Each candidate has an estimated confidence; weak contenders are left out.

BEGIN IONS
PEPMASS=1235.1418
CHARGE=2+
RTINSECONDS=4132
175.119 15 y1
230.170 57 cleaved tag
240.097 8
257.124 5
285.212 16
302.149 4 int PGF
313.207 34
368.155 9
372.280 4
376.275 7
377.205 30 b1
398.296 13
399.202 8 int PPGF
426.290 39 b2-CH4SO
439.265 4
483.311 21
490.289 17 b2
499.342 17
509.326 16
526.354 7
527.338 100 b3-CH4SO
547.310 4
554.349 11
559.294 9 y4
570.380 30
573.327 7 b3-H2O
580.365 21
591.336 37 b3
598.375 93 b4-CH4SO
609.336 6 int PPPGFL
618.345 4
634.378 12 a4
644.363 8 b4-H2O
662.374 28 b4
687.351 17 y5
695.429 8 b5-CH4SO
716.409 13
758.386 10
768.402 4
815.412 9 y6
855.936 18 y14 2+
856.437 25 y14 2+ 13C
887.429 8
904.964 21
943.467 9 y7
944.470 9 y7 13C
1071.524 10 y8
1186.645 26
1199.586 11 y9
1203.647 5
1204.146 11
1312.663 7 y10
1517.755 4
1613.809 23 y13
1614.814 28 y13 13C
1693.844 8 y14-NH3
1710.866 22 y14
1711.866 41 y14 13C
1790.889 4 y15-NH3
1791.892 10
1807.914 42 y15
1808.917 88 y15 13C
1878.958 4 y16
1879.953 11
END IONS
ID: (tmt)-M(ox)LTAPPPGFLQQQQQQQQR
Chance of being right: 99%
Modifications: a TMT 6/10/11-plex tag on the N-terminus and oxidation on M1
Formula: C104[13C]4H174N31[15N]O32S
Theoretical neutral mass: 2468.2797 Da
Precursor error: -4.3 ppm
Share of listed intensity explained: 71%
Protein match: PDZ and LIM domain protein Zasp (Zasp52, A1ZA47)
Precursor neutral mass: 2468.269 Da
Residues the ladder does not order: P7-F9

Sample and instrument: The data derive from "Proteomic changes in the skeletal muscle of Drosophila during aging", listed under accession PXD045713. Source species: Drosophila melanogaster. Recorded for this sample: run type: fraction series; strain: w1118; material: thorax (skeletal muscle), male; mixed conditions: age 1 week and 8 weeks; fraction: 7. For digestion, trypsin was used. MS instrument: Orbitrap Fusion | fragmentation: HCD.